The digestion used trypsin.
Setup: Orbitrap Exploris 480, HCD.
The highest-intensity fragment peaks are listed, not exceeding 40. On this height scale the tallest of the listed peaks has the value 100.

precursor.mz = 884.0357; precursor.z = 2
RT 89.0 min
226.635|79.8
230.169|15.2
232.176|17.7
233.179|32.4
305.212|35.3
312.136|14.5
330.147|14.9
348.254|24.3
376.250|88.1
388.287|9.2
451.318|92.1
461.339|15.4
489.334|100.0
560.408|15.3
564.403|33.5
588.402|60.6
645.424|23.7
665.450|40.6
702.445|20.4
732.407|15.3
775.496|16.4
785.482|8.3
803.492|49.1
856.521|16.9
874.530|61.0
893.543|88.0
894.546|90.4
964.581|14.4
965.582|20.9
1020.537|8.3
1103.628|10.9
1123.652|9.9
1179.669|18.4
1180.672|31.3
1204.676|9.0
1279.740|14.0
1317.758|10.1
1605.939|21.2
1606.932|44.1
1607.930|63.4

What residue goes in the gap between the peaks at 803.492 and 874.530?
Spacing 71.038 -> alanine (A), residue mass 71.037.

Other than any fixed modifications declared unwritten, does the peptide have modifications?
Yes, a TMTpro tag on the N-terminus and a TMTpro tag on K12.

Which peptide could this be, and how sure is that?
[TMTpro]-ALVGGTAPMTIK[TMTpro]
Conf.: near certain, 99%

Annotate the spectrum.
305.212 cleaved tag | 312.136 internal PMT-H2O | 330.147 internal PMT | 348.254 a1+ | 376.250 b1+ | 451.318 y1+ | 461.339 a2+ | 489.334 b2+ | 560.408 a3+ | 564.403 y2+ | 588.402 b3+ | 645.424 b4+ | 665.450 y3+ | 702.445 b5+ | 775.496 a6+ | 785.482 b6-H2O+ | 803.492 b6+ | 856.521 b7-H2O+ | 874.530 b7+ | 893.543 y5+ | 894.546 y5+ 13C | 964.581 y6+ | 1179.669 y9+